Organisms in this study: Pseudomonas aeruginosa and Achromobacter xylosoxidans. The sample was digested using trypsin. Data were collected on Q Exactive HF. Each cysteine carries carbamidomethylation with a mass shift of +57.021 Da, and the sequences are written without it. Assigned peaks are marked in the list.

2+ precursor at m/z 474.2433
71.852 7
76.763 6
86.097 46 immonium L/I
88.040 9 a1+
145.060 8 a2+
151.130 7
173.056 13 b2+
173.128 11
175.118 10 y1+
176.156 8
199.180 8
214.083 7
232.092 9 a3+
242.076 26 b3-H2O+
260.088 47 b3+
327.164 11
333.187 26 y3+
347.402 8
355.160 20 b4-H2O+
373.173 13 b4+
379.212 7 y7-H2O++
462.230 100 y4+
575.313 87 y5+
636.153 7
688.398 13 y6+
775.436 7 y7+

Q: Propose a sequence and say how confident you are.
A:
#1 DGSLIEASR - 0.99

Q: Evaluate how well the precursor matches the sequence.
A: Computed m/z 474.2433, giving +0.1 ppm error.

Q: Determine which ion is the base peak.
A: The ion at m/z 462.230 is y4+, corresponding to the last 4 residues (EASR), charge 1+.

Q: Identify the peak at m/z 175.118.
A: m/z 175.118 is assigned as y1+, that is, the last residue (R), charge 1+.

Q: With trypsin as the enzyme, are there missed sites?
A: No site was missed.